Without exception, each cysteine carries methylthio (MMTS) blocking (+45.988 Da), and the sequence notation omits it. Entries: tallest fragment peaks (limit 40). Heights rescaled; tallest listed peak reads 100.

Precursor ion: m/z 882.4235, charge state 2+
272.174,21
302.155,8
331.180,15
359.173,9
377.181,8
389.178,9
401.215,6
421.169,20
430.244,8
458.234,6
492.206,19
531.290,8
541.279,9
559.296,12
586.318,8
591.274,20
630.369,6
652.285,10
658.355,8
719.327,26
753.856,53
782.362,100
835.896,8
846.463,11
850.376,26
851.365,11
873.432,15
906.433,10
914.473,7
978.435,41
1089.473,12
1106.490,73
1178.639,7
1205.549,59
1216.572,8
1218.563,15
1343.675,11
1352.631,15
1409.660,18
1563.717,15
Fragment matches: [(272.174, "y2+"), (302.155, "internal PGF"), (359.173, "internal MQV"), (401.215, "internal PGFV"), (421.169, "y3+"), (492.206, "y4+"), (531.290, "a6+"), (541.279, "b6-H2O+"), (559.296, "b6+"), (591.274, "y5+"), (630.369, "a7+"), (658.355, "b7+"), (719.327, "y6+"), (753.856, "y13++"), (782.362, "y14++"), (850.376, "y7+"), (851.365, "y7+ 13C"), (873.432, "precursor-H2O++"), (914.473, "b9+"), (978.435, "y8+"), (1089.473, "y9-NH3+"), (1106.490, "y9+"), (1205.549, "y10+"), (1343.675, "b13+"), (1352.631, "y11+"), (1409.660, "y12+"), (1563.717, "y14+")]
Rank 1: SIGPGFVQQMQVACPR
P(correct): 99%
Modifications: only the fixed ones | Monoisotopic mass: 1762.8317 Da | Error: +0.4 ppm | Backbone bonds with an ion: 13 of 15 | From protein: Chaperone protein DnaJ, putative (30J2.30, Q585V4) | Organism: Trypanosoma brucei | Measured neutral mass: 1762.832 Da

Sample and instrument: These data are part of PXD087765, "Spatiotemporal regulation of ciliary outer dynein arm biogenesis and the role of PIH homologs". Sample species: Trypanosoma brucei. Conditions of this sample: genotype: PIH1D1 RNAi knockdown. For digestion, trypsin was used. Mass spectrometer used: TripleTOF 5600.